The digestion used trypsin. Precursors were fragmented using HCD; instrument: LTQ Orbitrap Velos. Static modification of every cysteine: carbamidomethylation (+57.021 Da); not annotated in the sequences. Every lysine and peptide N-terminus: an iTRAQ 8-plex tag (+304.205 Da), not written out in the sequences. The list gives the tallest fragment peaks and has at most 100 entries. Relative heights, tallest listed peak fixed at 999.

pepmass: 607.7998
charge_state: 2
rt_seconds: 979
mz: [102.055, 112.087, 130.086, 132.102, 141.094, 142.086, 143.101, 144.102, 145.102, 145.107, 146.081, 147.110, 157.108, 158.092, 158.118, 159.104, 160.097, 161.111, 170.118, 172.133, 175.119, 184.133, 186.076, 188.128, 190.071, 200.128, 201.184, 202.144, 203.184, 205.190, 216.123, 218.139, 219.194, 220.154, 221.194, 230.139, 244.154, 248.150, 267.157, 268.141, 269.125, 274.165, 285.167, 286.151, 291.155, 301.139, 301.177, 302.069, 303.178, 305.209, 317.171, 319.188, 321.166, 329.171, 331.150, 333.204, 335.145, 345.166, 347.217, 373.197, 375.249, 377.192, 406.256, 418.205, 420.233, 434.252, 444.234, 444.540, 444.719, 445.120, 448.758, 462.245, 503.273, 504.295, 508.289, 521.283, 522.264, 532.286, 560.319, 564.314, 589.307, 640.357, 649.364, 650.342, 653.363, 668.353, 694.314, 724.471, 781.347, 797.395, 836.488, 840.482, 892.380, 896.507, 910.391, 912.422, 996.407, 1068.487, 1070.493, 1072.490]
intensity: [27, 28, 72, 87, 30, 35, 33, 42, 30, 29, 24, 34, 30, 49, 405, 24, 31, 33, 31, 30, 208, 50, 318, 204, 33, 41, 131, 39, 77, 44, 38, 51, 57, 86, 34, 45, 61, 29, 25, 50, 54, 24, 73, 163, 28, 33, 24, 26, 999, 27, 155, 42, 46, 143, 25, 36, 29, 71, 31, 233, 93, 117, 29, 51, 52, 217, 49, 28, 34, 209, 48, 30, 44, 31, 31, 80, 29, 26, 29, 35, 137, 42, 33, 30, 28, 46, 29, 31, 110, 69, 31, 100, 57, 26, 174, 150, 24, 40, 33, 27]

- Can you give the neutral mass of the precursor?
  1213.585 Da, which is the difference m/z − 1.00728 multiplied by 2.

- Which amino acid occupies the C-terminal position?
  Arginine [R].

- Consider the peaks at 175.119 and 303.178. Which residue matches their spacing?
  The residue mass of glutamine (Q) is 128.059, which matches the gap of 128.059.

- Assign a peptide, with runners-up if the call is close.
  ESFEDQR
Confidence: 0.99

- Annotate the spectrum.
  102.055	immonium E
112.087	immonium R-NH3
157.108	y1-H2O
158.092	y1-NH3
175.119	y1
285.167	y2-H2O
286.151	y2-NH3
303.178	y2
305.209	whole tag
406.256	a1
418.205	y3
434.252	b1
503.273	b2-H2O
521.283	b2
640.357	a3
650.342	b3-H2O
668.353	b3
694.314	y5
781.347	y6
797.395	b4
912.422	b5

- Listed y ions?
  y1, y2, y3, y5 and y6.

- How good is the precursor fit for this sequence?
  theoretical_mz=607.8014; error=-2.6 ppm.

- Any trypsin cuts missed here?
  Zero missed sites.

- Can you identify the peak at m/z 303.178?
  For m/z 303.178, the assignment is y2: the last 2 residues (QR), charge 1+.